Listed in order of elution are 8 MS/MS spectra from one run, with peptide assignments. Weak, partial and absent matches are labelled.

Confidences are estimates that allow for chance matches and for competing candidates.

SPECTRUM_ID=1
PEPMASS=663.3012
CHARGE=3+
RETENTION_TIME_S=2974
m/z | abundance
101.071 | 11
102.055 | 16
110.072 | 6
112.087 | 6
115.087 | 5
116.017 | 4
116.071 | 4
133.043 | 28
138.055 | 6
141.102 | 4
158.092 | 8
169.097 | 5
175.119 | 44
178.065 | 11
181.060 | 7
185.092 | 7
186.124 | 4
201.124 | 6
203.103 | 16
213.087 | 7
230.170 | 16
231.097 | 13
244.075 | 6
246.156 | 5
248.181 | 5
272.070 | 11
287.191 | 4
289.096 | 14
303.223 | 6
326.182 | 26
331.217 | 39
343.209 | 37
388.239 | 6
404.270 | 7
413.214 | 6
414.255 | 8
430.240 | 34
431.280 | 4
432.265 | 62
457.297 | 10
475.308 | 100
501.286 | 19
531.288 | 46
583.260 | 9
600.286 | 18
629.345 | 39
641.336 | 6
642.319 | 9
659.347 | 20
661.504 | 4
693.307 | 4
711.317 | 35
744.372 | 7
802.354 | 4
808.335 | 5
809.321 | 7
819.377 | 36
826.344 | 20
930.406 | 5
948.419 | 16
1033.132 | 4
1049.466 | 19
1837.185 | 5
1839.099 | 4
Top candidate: [+229.1629]-TTC[+47.9847]QDITEC[+57.0215]QTSPAR [high]
PTMs: a TMT 6/10/11-plex tag on the N-terminus, trioxidation on C3 and carbamidomethylation on C9
Cleavages seen: 14 of 14
Ions assigned:
| m/z | ion |
|---|---|
| 101.07 | Imm-Q |
| 102.06 | Imm-E |
| 112.09 | Imm-R-NH3 |
| 133.04 | Imm-C(cam) |
| 141.10 | int. PA-CO |
| 158.09 | y1-NH3 |
| 169.10 | int. PA |
| 175.12 | y1 |
| 185.09 | int. SP |
| 203.10 | int. TE-CO |
| 213.09 | int. TE-H2O |
| 230.17 | whole tag |
| 231.10 | int. TE |
| 246.16 | y2 |
| 289.10 | int. C[+57.0215]Q |
| 303.22 | a1 |
| 326.18 | y3-NH3 |
| 331.22 | b1 |
| 343.21 | y3 |
| 404.27 | a2 |
| 413.21 | y4-NH3 |
| 414.26 | b2-H2O |
| 430.24 | y4 |
| 432.27 | b2 |
| 531.29 | y5 |
| 583.26 | b3 |
| 641.34 | y6-H2O |
| 642.32 | y6-NH3 |
| 659.35 | y6 |
| 693.31 | b4-H2O |
| 711.32 | b4 |
| 802.35 | y7-NH3 |
| 808.34 | b5-H2O |
| 809.32 | b5-NH3 |
| 819.38 | y7 |
| 826.34 | b5 |
| 930.41 | y8-H2O |
| 948.42 | y8 |
| 1049.47 | y9 |

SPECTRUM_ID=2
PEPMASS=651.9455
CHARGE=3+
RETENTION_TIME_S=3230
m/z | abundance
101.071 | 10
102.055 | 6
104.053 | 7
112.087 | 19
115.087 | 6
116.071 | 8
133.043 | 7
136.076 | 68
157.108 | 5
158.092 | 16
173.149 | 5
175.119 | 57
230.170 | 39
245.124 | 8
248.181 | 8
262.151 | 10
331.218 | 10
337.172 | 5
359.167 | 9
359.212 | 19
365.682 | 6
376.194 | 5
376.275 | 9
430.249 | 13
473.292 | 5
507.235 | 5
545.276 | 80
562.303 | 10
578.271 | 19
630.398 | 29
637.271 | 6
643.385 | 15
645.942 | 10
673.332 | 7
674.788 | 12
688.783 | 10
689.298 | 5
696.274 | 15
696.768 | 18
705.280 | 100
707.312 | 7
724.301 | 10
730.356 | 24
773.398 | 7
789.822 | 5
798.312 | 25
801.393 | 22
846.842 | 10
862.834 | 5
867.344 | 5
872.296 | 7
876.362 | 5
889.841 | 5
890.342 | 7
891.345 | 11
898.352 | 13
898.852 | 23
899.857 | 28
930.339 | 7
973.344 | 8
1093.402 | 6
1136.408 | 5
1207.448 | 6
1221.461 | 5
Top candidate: unassigned

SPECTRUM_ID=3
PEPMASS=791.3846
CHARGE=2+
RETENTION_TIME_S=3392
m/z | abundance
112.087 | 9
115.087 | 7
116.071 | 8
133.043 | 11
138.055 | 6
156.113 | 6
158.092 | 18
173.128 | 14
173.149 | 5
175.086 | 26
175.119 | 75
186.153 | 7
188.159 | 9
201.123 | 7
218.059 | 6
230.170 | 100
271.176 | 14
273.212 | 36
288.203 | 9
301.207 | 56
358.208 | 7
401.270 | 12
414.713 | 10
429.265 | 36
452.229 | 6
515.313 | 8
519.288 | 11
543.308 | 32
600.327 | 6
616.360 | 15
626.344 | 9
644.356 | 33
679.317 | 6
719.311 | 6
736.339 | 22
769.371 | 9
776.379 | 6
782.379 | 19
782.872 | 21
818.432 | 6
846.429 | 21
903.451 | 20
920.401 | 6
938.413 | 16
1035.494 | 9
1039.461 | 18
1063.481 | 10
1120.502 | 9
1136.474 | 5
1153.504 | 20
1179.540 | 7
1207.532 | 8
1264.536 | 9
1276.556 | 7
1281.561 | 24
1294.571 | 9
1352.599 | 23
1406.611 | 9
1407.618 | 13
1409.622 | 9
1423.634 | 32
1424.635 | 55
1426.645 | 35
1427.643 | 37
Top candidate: [+229.1629]-AQNTW[+15.9949]GC[+57.0215]GSSLR [high]
PTMs: a TMT 6/10/11-plex tag on the N-terminus, oxidation on W5 and carbamidomethylation on C7
Cleavages seen: 11 of 11
Ions assigned:
| m/z | ion |
|---|---|
| 112.09 | Imm-R-NH3 |
| 133.04 | Imm-C(cam) |
| 158.09 | y1-NH3 |
| 173.13 | int. SL-CO |
| 175.12 | y1 |
| 201.12 | int. SL |
| 218.06 | int. GC[+57.0215] |
| 230.17 | whole tag |
| 271.18 | y2-NH3 |
| 273.21 | a1 |
| 288.20 | y2 |
| 301.21 | b1 |
| 358.21 | y3-NH3 |
| 401.27 | a2 |
| 429.27 | b2 |
| 515.31 | a3 |
| 519.29 | y5 |
| 543.31 | b3 |
| 616.36 | a4 |
| 626.34 | b4-H2O |
| 644.36 | b4 |
| 679.32 | y6 |
| 719.31 | y7-NH3 |
| 736.34 | y7 |
| 782.38 | precursor-H2O^2 |
| 782.87 | precursor-NH3^2 |
| 818.43 | a5 |
| 846.43 | b5 |
| 903.45 | b6 |
| 920.40 | y8-H2O |
| 938.41 | y8 |
| 1039.46 | y9 |
| 1063.48 | b7 |
| 1120.50 | b8 |
| 1136.47 | y10-NH3 |
| 1153.50 | y10 |
| 1179.54 | a9 |
| 1207.53 | b9 |
| 1264.54 | y11-NH3 |
| 1276.56 | b10-H2O |
| 1281.56 | y11 |
| 1294.57 | b10 |

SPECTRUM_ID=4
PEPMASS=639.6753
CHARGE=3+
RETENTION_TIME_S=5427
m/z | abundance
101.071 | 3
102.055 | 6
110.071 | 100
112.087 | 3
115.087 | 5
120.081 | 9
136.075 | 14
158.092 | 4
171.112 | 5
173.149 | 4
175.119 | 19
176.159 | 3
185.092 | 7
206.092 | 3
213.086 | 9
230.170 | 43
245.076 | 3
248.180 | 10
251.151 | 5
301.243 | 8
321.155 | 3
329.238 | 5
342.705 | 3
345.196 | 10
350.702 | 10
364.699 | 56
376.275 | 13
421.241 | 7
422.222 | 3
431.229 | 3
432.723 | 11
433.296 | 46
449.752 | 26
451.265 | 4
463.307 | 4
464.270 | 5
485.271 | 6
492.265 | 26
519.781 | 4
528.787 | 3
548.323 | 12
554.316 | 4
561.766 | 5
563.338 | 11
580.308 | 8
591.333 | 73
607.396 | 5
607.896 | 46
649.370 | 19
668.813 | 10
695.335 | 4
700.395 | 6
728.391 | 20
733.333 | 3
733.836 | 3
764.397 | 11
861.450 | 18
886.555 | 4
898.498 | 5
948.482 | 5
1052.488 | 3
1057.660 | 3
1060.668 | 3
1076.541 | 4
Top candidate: [+229.1629]-DFVHLGASPDTN[+0.9840]GK[+229.1629] [very high]
PTMs: a TMT 6/10/11-plex tag on the N-terminus, deamidation on N12 and a TMT 6/10/11-plex tag on K14
Cleavages seen: 13 of 13
Ions assigned:
| m/z | ion |
|---|---|
| 110.07 | Imm-H |
| 120.08 | Imm-F |
| 171.11 | int. LG |
| 185.09 | int. SP |
| 213.09 | int. PD |
| 230.17 | whole tag |
| 251.15 | int. HL |
| 345.20 | b1 |
| 364.70 | b4^2 |
| 376.28 | y1 |
| 421.24 | b5^2 |
| 422.22 | y6-H2O^2 |
| 431.23 | y6^2 |
| 433.30 | y2 |
| 449.75 | b6^2 |
| 464.27 | a2 |
| 485.27 | b7^2 |
| 492.27 | b2 |
| 519.78 | b8-H2O^2 |
| 528.79 | b8^2 |
| 548.32 | y3 |
| 563.34 | a3 |
| 591.33 | b3 |
| 649.37 | y4 |
| 700.40 | a4 |
| 728.39 | b4 |
| 764.40 | y5 |
| 861.45 | y6 |
| 898.50 | b6 |
| 948.48 | y7 |
| 1076.54 | y9 |

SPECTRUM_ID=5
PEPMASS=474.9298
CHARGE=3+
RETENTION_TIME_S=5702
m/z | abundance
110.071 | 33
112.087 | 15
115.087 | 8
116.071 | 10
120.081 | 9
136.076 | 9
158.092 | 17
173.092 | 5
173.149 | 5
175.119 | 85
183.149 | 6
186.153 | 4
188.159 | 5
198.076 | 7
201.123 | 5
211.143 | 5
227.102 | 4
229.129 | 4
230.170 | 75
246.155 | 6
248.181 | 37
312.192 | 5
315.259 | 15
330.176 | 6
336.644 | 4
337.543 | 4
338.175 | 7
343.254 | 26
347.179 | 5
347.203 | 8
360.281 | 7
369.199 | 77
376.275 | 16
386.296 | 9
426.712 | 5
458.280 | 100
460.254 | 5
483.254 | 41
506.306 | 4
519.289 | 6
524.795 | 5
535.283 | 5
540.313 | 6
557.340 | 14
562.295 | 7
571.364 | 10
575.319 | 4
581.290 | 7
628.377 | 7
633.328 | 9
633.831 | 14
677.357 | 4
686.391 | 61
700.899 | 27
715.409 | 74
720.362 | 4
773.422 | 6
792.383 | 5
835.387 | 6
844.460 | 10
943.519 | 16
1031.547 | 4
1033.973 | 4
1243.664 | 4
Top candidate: [+229.1629]-LDIDSAPITAR, carrying a sodium ion in place of a proton (+21.982 Da) at an undetermined site [high]
Ions assigned:
| m/z | ion |
|---|---|
| 112.09 | Imm-R-NH3 |
| 158.09 | y1-NH3 |
| 173.09 | int. TA |
| 175.12 | y1 |
| 183.15 | int. PI-CO |
| 211.14 | int. PI |
| 229.13 | y2-NH3 |
| 230.17 | whole tag |
| 246.16 | y2 |
| 312.19 | int. PIT |
| 315.26 | a1 |
| 330.18 | y3-NH3 |
| 343.25 | b1 |
| 347.20 | y3 |
| 426.71 | y8^2 |
| 458.28 | b2 |
| 483.25 | y9^2 |
| 540.31 | y5-NH3 |
| 557.34 | y5 |
| 571.36 | b3 |
| 628.38 | y6 |
| 715.41 | y7 |
| 835.39 | y8-NH3 |

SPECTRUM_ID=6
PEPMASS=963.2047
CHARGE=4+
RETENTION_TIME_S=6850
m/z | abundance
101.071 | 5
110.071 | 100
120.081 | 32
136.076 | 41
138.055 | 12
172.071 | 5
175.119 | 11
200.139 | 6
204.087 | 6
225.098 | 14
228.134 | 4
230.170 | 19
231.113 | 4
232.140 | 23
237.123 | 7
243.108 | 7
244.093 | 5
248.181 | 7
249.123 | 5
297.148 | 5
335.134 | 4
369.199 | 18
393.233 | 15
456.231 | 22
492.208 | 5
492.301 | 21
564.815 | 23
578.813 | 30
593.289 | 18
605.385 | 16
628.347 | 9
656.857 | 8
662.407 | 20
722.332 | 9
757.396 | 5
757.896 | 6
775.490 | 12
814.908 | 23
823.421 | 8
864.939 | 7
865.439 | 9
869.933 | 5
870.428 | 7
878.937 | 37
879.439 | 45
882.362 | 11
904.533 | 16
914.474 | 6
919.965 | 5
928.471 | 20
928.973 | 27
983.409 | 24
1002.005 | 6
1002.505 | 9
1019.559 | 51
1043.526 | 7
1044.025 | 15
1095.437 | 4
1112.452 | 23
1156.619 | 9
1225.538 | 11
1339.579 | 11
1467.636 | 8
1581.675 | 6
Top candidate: [+229.1629]-YVIGLEDHVGSNDQVFTYNGANLETC[+57.0215]EHSHGR selected as M+2 [very high]
PTMs: a TMT 6/10/11-plex tag on the N-terminus and carbamidomethylation on C26
Cleavages seen: 28 of 31
Ions assigned:
| m/z | ion |
|---|---|
| 101.07 | Imm-Q |
| 110.07 | Imm-H |
| 120.08 | Imm-F |
| 136.08 | Imm-Y |
| 172.07 | int. NG |
| 175.12 | y1 |
| 200.14 | int. QV-CO |
| 225.10 | int. HS |
| 228.13 | int. QV |
| 230.17 | whole tag |
| 231.11 | int. FT-H2O |
| 232.14 | y2 |
| 243.11 | int. NGA |
| 244.09 | int. DQ |
| 249.12 | int. FT |
| 297.15 | y5^2 |
| 335.13 | int. YNG |
| 369.20 | y3 |
| 393.23 | b1 |
| 456.23 | y4 |
| 492.21 | y8^2 |
| 492.30 | b2 |
| 578.81 | b8^2 |
| 593.29 | y5 |
| 605.39 | b3 |
| 628.35 | b9^2 |
| 656.86 | b10^2 |
| 662.41 | b4 |
| 722.33 | y6 |
| 757.40 | b12^2 |
| 757.90 | b12^2+i |
| 775.49 | b5 |
| 814.91 | b13^2 |
| 869.93 | b14-H2O^2 |
| 870.43 | b14-NH3^2 |
| 878.94 | b14^2 |
| 879.44 | b14^2+i |
| 882.36 | y7 |
| 904.53 | b6 |
| 919.97 | b15-NH3^2 |
| 928.47 | b15^2 |
| 928.97 | b15^2+i |
| 983.41 | y8 |
| 1002.01 | b16^2 |
| 1002.51 | b16^2+i |
| 1019.56 | b7 |
| 1043.53 | b17-H2O^2 |
| 1044.03 | b17-NH3^2 |
| 1112.45 | y9 |
| 1156.62 | b8 |
| 1225.54 | y10 |
| 1339.58 | y11 |
| 1467.64 | y13 |
| 1581.68 | y14 |

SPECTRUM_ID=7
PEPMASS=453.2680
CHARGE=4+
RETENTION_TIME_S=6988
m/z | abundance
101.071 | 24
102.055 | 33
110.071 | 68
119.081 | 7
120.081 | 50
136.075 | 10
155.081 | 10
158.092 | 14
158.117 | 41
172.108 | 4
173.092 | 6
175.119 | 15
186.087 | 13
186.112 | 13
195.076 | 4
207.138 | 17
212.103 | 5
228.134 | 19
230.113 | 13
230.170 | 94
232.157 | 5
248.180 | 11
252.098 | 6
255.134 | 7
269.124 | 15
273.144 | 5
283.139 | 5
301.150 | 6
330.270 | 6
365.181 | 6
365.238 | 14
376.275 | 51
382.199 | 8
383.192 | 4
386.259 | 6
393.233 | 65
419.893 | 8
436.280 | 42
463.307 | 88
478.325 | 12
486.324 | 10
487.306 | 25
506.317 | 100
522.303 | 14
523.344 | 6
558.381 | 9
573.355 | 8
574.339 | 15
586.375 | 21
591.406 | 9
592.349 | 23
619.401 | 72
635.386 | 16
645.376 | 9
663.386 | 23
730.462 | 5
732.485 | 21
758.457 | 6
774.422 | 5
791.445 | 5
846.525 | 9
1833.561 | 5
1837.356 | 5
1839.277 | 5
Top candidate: [+229.1629]-YLILNATQAESK[+229.1629] selected as M+1 [very high]
PTMs: a TMT 6/10/11-plex tag on the N-terminus and a TMT 6/10/11-plex tag on K12
Cleavages seen: 10 of 11
Ions assigned:
| m/z | ion |
|---|---|
| 101.07 | Imm-Q |
| 102.06 | Imm-E |
| 136.08 | Imm-Y |
| 155.08 | int. AT-H2O |
| 158.09 | int. NA-CO |
| 173.09 | int. AT |
| 186.09 | int. NA |
| 212.10 | int. TQ-H2O |
| 228.13 | int. LN |
| 230.11 | int. TQ |
| 230.17 | whole tag |
| 232.16 | y2^2 |
| 283.14 | int. ATQ-H2O |
| 301.15 | int. ATQ |
| 365.24 | a1 |
| 376.28 | y1 |
| 393.23 | b1 |
| 463.31 | y2 |
| 478.33 | a2 |
| 506.32 | b2 |
| 574.34 | y3-H2O |
| 591.41 | a3 |
| 592.35 | y3 |
| 619.40 | b3 |
| 645.38 | y4-H2O |
| 663.39 | y4 |
| 732.49 | b4 |
| 774.42 | y5-NH3 |
| 791.45 | y5 |
| 846.53 | b5 |

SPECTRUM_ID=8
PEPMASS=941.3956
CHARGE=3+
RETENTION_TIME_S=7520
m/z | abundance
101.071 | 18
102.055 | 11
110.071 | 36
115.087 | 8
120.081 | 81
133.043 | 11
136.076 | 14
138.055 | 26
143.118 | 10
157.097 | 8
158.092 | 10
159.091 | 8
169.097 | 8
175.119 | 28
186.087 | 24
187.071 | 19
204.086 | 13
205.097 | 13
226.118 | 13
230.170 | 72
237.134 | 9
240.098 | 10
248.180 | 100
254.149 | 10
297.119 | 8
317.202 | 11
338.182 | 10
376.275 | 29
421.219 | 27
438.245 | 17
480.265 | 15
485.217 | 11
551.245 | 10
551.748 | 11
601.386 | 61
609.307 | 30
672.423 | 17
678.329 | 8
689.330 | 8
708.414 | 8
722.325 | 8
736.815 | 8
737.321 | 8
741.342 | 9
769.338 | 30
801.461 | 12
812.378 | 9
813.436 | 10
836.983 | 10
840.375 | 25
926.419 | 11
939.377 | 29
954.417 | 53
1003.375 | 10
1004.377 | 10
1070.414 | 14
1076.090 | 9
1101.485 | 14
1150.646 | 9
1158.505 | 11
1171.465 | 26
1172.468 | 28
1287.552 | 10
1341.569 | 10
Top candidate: [+229.1629]-SYEC[+57.0215]ANFGEQGITMGC[+57.0215]WDM[+15.9949]YR selected as M+2 [high]
PTMs: a TMT 6/10/11-plex tag on the N-terminus, carbamidomethylation on C4, carbamidomethylation on C16 and oxidation on M19
Cleavages seen: 13 of 20
Ions assigned:
| m/z | ion |
|---|---|
| 101.07 | Imm-Q |
| 102.06 | Imm-E |
| 120.08 | Imm-F |
| 133.04 | Imm-C(cam) |
| 136.08 | Imm-Y |
| 158.09 | y1-NH3 |
| 159.09 | Imm-W |
| 175.12 | y1 |
| 230.17 | whole tag |
| 317.20 | b1 |
| 338.18 | y2 |
| 421.22 | y3-CH4SO |
| 480.27 | b2 |
| 485.22 | y3 |
| 609.31 | b3 |
| 722.33 | y5-CH4SO |
| 741.34 | a4 |
| 769.34 | b4 |
| 812.38 | a5 |
| 840.38 | b5 |
| 926.42 | a6 |
| 939.38 | y7-CH4SO |
| 954.42 | b6 |
| 1003.38 | y7 |
| 1004.38 | y7+i |
| 1070.41 | y8-CH4SO |
| 1101.49 | b7 |
| 1158.51 | b8 |
| 1171.47 | y9-CH4SO |
| 1172.47 | y9-CH4SO+i |
| 1287.55 | b9 |
| 1341.57 | y11-CH4SO |

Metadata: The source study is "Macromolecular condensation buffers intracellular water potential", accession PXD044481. Sample from Mus musculus. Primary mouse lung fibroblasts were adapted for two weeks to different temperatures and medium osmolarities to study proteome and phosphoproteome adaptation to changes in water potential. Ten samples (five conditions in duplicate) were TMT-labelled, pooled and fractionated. Protease: trypsin. Instrument: Q Exactive; fragmentation: HCD.